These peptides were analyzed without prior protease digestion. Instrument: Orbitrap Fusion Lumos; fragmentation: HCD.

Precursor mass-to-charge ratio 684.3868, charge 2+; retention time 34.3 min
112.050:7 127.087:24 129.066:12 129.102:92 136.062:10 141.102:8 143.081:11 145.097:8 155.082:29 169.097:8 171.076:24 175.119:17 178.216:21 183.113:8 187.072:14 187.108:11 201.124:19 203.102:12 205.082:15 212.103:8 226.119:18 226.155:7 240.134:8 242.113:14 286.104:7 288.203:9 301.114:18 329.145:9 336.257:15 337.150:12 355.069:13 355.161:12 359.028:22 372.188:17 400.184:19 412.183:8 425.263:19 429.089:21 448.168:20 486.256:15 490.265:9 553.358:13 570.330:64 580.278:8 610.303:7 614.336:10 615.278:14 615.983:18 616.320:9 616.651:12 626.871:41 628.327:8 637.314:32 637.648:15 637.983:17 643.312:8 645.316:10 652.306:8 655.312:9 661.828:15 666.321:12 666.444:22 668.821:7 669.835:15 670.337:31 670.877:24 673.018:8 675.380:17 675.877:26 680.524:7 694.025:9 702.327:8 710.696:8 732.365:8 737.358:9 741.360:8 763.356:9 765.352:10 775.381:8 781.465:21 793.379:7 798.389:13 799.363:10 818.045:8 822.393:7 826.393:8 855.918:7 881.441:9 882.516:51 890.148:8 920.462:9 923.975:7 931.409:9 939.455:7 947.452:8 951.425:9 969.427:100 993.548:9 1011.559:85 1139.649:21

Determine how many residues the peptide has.
The peptide is 11 residues long.

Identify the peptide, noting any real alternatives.
DLKETDIKHLR (confidence 0.99)

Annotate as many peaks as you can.
- y1 +R, 175.12
- y2 +L, 288.20
- y3 +H, 425.26
- y4 +K, 553.36
- y5 +I, 666.44
- y6 +D, 781.47
- y7 +T, 882.52
- y8 +E, 1011.56
- y9 +K, 1139.65
- y9++, 570.33
- y10++ +L, 626.87
- b4, 486.26
- b6 +TD, 702.33
- y8-H2O, 993.55
- b7-NH3, 798.39
- a2, 201.12
- prec-H2O++, 675.38
- prec-NH3++, 675.88